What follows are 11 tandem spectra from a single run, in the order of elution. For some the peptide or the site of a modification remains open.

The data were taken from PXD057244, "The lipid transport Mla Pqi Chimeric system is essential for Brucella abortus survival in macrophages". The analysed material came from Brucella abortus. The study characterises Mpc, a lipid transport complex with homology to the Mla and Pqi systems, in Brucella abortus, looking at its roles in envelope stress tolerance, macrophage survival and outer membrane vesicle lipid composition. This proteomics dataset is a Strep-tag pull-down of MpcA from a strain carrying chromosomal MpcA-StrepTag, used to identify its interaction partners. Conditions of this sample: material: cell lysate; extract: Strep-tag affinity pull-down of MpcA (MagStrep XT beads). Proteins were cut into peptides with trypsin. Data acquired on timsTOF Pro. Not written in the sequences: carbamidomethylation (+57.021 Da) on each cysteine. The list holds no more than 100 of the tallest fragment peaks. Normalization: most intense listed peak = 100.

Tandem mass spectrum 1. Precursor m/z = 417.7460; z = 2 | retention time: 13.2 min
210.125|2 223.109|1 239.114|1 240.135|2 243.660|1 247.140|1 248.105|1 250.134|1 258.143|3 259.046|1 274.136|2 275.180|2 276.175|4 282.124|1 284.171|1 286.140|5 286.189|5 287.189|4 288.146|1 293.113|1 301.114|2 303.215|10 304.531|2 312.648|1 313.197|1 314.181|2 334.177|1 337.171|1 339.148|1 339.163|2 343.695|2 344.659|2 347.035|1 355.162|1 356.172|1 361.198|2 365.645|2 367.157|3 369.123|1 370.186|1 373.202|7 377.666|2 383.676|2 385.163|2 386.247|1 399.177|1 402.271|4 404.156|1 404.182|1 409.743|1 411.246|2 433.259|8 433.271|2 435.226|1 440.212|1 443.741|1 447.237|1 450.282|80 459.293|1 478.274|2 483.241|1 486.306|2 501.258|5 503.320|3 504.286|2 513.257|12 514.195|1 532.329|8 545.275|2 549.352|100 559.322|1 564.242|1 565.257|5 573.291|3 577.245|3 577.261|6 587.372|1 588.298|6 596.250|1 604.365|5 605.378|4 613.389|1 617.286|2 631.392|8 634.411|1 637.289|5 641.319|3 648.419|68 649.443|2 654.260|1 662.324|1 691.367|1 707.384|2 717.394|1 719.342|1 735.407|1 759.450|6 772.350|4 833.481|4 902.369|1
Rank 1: GEVVFKR 0.95
Ions assigned:
- 303.22: y(2) +KR
- 450.28: y(3) +F
- 549.35: y(4) +V
- 275.18: y(4)^2
- 648.42: y(5) +V
- 286.14: b(3) +GEV
- 286.19: y(2)-NH3
- 433.26: y(3)-NH3
- 532.33: y(4)-NH3
- 631.39: y(5)-NH3
- 759.45: y(6)-H2O
- 258.14: a(3)

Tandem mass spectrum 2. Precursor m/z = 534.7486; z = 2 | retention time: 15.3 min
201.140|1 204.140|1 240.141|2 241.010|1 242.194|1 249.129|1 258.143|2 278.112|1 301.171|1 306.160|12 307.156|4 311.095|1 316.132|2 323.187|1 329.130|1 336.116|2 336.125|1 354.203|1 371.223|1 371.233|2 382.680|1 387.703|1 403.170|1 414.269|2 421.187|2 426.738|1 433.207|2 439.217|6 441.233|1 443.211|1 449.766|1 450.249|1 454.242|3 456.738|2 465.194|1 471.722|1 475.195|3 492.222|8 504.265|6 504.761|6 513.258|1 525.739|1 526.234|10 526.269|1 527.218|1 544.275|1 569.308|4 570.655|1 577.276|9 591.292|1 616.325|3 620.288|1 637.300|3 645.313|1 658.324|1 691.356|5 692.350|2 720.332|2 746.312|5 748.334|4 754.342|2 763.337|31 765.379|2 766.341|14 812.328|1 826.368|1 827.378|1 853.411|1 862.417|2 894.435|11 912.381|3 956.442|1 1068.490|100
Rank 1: RGYDVGDMR 0.99
Ions assigned:
- 306.16: y(2) +MR
- 421.19: y(3) +D
- 577.28: y(5) +VG
- 912.38: y(8) +GYD
- 492.22: b(4)
- 591.29: b(5) +V
- 763.34: b(7) +GD
- 403.17: y(3)-H2O
- 475.20: b(4)-NH3
- 746.31: b(7)-NH3
- 525.74: prec-H2O^2
- 526.23: prec-NH3^2
- 1068.49: prec

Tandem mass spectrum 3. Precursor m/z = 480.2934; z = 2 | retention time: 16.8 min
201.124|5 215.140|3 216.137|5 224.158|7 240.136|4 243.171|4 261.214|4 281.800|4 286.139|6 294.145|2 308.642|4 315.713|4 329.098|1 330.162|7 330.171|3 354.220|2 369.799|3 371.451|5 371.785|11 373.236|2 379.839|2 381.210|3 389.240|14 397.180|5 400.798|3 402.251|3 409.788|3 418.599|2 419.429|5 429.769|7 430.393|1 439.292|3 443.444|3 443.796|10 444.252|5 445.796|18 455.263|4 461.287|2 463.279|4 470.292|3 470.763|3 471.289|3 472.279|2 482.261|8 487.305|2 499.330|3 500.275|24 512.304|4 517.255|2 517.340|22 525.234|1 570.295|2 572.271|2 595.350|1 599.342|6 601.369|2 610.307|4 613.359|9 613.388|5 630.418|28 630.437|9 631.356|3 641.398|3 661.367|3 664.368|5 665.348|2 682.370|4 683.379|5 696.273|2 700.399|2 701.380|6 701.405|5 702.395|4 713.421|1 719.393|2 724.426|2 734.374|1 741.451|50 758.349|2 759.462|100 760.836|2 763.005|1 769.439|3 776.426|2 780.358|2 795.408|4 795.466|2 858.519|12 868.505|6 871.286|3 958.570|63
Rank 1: TVEIKEIK 0.99
Ions assigned:
- 389.24: y(3) +EIK
- 517.34: y(4) +K
- 630.42: y(5) +I
- 315.71: y(5)^2
- 759.46: y(6) +E
- 858.52: y(7) +V
- 429.77: y(7)^2
- 201.12: b(2) +TV
- 330.16: b(3) +E
- 700.40: b(6) +IKE
- 243.17: y(2)-NH3
- 499.33: y(4)-H2O
- 613.39: y(5)-NH3
- 741.45: y(6)-H2O
- 682.37: b(6)-H2O
- 795.47: b(7)-H2O
- 471.29: prec-H2O^2
- 500.28: int(EIKE)

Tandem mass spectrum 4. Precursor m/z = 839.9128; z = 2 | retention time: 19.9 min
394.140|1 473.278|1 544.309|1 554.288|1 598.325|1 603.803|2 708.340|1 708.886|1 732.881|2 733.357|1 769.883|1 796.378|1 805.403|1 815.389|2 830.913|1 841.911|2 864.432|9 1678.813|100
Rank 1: AAAATSVGADGFERAER 0.60
Ions assigned:
- 864.43: y(7)
- 603.80: y(11)^2
- 733.36: y(14)^2 +ATS
- 815.39: b(10)
- 554.29: b(7)-H2O
- 830.91: prec-H2O^2
- 1678.81: prec

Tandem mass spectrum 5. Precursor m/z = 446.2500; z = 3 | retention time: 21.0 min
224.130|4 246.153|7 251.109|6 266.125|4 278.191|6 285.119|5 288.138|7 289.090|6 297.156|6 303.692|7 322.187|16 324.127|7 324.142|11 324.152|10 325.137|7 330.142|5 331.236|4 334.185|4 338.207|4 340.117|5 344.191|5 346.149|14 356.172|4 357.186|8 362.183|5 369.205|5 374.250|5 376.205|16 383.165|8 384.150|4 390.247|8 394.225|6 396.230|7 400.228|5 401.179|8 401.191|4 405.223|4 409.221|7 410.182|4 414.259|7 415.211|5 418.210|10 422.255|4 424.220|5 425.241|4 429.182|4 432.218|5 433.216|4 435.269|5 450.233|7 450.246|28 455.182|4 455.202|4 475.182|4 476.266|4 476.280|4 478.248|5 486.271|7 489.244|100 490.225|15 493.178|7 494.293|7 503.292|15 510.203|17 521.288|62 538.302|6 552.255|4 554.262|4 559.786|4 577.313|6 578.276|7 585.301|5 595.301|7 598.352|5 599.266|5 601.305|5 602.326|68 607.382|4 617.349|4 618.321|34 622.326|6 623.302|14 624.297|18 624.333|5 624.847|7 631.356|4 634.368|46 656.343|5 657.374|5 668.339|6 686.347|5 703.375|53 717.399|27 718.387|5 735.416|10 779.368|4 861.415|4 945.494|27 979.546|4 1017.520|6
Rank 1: ALHQALTIANER 0.99
Ions assigned:
- 418.21: y(3) +NER
- 489.24: y(4) +A
- 602.33: y(5) +I
- 703.38: y(6) +T
- 322.19: b(3) +ALH
- 450.25: b(4) +Q
- 521.29: b(5) +A
- 634.37: b(6) +L
- 735.42: b(7) +T
- 401.18: y(3)-NH3
- 585.30: y(5)-NH3
- 686.35: y(6)-NH3
- 624.85: y(11)-NH3^2
- 433.22: b(4)-NH3
- 617.35: b(6)-NH3
- 717.40: b(7)-H2O
- 718.39: b(7)-NH3
- 422.26: a(4)
- 266.13: int(HQ)

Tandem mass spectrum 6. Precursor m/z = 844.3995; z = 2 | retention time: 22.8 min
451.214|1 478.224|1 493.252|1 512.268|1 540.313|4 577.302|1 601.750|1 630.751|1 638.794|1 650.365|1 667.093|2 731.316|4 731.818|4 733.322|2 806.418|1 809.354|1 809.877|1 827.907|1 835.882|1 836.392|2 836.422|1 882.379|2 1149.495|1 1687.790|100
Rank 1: LLANQHESLESMCR 0.60
Ions assigned:
- 882.38: y(7)
- 731.32: y(12)^2
- 540.31: b(5)
- 806.42: b(7) +HE
- 835.88: prec-NH3^2
- 1687.79: prec
- 731.82: y(12)^2 iso1

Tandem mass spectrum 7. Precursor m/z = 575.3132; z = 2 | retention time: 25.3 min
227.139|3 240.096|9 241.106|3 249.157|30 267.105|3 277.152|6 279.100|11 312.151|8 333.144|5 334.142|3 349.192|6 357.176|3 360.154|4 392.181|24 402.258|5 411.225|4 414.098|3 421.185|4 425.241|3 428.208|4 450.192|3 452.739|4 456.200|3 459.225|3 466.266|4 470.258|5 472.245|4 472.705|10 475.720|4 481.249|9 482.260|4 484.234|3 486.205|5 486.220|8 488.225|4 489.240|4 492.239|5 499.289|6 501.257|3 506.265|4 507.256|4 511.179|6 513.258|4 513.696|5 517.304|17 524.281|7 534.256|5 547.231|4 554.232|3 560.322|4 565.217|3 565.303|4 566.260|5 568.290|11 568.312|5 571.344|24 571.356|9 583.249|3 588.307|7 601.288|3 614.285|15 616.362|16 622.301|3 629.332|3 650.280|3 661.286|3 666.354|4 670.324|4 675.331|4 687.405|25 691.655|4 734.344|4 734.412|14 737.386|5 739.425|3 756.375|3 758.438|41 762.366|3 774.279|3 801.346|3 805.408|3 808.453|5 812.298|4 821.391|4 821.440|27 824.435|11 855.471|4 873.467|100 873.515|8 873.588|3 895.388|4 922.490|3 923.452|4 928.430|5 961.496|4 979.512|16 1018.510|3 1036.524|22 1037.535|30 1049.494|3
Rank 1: IYDAAVEQIK 0.99
Ions assigned:
- 517.30: y(4)
- 616.36: y(5) +V
- 687.41: y(6) +A
- 758.44: y(7) +A
- 873.47: y(8) +D
- 1036.52: y(9) +Y
- 277.15: b(2) +IY
- 392.18: b(3) +D
- 534.26: b(5) +AA
- 762.37: b(7) +VE
- 499.29: y(4)-H2O
- 855.47: y(8)-H2O
- 1018.51: y(9)-H2O
- 249.16: a(2)
- 357.18: int(VEQ)
- 470.26: int(VEQI)

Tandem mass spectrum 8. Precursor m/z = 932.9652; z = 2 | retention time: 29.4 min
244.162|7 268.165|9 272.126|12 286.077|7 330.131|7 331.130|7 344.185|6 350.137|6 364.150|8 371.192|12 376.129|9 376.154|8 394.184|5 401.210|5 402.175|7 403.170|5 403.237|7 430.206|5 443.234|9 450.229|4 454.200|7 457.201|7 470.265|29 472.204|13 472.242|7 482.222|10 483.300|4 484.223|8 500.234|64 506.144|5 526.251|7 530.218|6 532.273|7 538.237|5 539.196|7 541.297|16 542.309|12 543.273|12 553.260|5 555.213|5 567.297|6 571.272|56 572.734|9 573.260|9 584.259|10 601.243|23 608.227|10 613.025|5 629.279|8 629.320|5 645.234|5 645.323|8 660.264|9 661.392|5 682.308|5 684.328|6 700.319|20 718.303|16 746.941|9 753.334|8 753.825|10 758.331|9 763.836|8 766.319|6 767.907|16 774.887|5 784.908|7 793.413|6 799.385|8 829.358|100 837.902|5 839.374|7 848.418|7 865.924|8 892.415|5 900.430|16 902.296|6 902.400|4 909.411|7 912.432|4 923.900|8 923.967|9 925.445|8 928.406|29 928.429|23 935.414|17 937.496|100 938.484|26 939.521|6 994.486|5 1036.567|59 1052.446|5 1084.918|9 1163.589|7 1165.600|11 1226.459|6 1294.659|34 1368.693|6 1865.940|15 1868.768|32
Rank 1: AVEEAAEEVPAEVAPEPK 0.90
Ions assigned:
- 244.16: y(2) +PK
- 470.27: y(4) +PE
- 541.30: y(5) +A
- 937.50: y(9)
- 1036.57: y(10) +V
- 1165.60: y(11) +E
- 1294.66: y(12) +E
- 500.23: b(5)
- 571.27: b(6) +A
- 700.32: b(7) +E
- 829.36: b(8) +E
- 928.43: b(9) +V
- 774.89: y(15)-NH3^2
- 482.22: b(5)-H2O
- 553.26: b(6)-H2O
- 682.31: b(7)-H2O
- 472.24: a(5)
- 900.43: a(9)
- 923.97: prec-H2O^2
- 268.17: int(VPA)
- 272.13: int(EAA)
- 330.13: int(EEA)
- 371.19: int(AEVA)

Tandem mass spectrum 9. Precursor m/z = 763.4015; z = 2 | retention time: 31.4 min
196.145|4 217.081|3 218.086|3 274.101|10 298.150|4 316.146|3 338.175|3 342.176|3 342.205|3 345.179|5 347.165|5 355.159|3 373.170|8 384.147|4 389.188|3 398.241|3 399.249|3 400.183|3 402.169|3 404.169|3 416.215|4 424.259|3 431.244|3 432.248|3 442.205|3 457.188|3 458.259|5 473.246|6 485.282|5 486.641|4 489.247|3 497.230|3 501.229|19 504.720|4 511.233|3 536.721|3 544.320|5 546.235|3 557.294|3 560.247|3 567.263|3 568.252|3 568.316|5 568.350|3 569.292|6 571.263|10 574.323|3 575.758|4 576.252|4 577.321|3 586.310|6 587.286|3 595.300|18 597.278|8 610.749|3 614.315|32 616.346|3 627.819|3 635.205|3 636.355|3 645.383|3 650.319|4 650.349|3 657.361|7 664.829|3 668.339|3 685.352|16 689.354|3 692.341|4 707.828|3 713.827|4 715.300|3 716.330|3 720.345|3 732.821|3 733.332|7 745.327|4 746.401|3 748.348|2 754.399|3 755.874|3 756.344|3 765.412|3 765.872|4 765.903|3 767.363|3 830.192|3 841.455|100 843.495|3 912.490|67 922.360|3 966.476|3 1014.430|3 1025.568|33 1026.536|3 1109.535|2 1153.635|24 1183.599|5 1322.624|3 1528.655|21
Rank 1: TDGVQIAPEAINAAR 0.99
Ions assigned:
- 544.32: y(5)
- 841.46: y(8) +PEA
- 912.49: y(9) +A
- 1025.57: y(10) +I
- 1153.64: y(11) +Q
- 577.32: y(11)^2
- 217.08: b(2) +TD
- 274.10: b(3) +G
- 373.17: b(4) +V
- 501.23: b(5) +Q
- 614.32: b(6) +I
- 685.35: b(7) +A
- 568.32: y(11)-H2O^2
- 355.16: b(4)-H2O
- 345.18: a(4)
- 657.36: a(7)
- 754.40: prec-H2O^2
- 398.24: int(GVQI)
- 400.18: int(DGVQ)

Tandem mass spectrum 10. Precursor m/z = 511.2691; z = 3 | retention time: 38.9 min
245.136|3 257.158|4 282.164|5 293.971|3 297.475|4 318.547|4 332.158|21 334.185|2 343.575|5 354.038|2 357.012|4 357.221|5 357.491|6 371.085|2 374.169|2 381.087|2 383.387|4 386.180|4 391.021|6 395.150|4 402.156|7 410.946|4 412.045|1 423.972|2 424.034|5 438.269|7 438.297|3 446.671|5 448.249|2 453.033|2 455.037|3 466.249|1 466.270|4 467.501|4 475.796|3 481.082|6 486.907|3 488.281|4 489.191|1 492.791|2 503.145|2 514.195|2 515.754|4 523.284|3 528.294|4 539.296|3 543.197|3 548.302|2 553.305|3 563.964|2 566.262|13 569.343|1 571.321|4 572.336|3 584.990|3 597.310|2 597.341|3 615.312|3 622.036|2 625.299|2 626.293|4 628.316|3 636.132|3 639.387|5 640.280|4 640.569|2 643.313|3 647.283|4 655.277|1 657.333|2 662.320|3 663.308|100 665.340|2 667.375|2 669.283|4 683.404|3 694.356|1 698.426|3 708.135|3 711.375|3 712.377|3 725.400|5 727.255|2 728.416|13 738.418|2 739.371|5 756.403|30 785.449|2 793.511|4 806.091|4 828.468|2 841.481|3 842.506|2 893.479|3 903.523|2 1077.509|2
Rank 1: IDKVNWIPFEDR 0.90
Ions assigned:
- 566.26: y(4)
- 663.31: y(5) +P
- 332.16: y(5)^2
- 756.40: b(6)
- 402.16: y(3)-NH3
- 438.27: b(4)-H2O
- 553.31: b(5)-NH3
- 739.37: b(6)-NH3
- 548.30: b(9)-H2O^2
- 374.17: int(PFE)
- 528.29: int(KVNW)

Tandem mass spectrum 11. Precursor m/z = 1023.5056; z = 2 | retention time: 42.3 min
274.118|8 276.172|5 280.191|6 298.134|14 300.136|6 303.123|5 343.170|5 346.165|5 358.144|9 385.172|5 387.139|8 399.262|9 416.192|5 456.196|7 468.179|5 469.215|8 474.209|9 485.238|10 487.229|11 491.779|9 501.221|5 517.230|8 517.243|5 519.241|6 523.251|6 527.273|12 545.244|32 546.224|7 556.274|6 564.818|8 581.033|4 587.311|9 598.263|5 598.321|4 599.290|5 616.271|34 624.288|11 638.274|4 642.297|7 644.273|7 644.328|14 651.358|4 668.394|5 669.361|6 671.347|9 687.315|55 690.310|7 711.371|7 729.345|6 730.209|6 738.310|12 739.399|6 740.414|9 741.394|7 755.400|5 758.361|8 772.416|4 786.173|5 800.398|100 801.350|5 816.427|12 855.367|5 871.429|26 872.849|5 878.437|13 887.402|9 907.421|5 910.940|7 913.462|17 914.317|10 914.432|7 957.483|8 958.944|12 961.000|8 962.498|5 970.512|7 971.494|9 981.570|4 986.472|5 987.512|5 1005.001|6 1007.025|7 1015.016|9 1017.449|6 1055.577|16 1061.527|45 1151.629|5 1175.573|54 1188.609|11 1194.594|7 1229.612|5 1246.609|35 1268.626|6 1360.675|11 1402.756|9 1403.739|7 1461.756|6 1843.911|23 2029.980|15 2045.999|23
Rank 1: AMAAAEAAIANPLLDETSMR 0.99
Ions assigned:
- 738.31: y(6)
- 1061.53: y(9) +PLL
- 1175.57: y(10) +N
- 1246.61: y(11) +A
- 1843.91: y(18)
- 274.12: b(3) +AMA
- 416.19: b(5) +AA
- 545.24: b(6) +E
- 616.27: b(7) +A
- 687.32: b(8) +A
- 800.40: b(9) +I
- 871.43: b(10) +A
- 671.35: y(12)-H2O^2
- 878.44: y(17)-NH3^2
- 913.46: y(18)-H2O^2
- 598.26: b(7)-H2O
- 517.24: a(6)
- 2046.00: prec